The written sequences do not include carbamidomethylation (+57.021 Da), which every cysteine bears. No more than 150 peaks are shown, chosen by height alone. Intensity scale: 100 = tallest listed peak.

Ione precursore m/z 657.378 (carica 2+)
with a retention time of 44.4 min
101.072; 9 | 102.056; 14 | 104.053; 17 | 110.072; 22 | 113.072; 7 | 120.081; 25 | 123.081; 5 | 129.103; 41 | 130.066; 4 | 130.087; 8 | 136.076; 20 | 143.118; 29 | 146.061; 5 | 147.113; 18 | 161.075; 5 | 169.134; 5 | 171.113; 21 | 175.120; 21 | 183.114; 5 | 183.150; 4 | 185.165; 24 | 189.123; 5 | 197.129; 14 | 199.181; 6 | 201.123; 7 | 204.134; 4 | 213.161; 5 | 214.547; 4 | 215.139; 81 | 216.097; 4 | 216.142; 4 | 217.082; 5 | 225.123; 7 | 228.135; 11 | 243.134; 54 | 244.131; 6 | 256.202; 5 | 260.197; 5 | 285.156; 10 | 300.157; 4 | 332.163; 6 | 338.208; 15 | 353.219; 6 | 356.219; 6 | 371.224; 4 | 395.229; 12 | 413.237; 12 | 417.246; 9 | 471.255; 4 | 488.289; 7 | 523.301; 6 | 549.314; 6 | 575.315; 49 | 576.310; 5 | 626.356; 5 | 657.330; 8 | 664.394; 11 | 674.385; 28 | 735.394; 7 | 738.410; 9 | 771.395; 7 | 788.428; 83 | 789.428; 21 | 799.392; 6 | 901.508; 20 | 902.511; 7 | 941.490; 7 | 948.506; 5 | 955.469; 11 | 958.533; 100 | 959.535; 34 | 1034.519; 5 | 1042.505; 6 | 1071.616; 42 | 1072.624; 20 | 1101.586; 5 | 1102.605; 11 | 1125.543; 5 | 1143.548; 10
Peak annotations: 175.120 -> y1; 417.246 -> y3; 488.289 -> y4; 575.315 -> y5; 674.385 -> y6; 788.428 -> y7; 901.508 -> y8; 958.533 -> y9; 1071.616 -> y10; 243.134 -> b2; 356.219 -> b3; 413.237 -> b4; 471.255 -> y4-NH3; 771.395 -> y7-NH3; 225.123 -> b2-H2O; 338.208 -> b3-H2O; 395.229 -> b4-H2O; 102.056 -> a1; 215.139 -> a2; 143.118 -> int(IG-CO); 171.113 -> int(IG); 228.135 -> int(IN); 285.156 -> int(GIN); 216.142 -> a2 13C; 789.428 -> y7 13C; 902.511 -> y8 13C; 959.535 -> y9 13C; 1072.624 -> y10 13C
Suggested sequence: EIIGINVSALER, 0.99
Elemental formula: C57H100N16O19; Cleavages seen: 9 of 11; Source protein: Large ribosomal subunit protein uL15 (rplO, B0MGV6); Species: Anaerostipes caccae; Precursor neutral mass: 1312.741 Da

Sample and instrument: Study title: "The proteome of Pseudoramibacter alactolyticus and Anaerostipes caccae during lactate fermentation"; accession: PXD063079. The study's record names Anaerostipes caccae and Pseudoramibacter alactolyticus. The sample: material: cells; time: mid-exponential phase. The protease used was trypsin. Acquired on Q Exactive with HCD.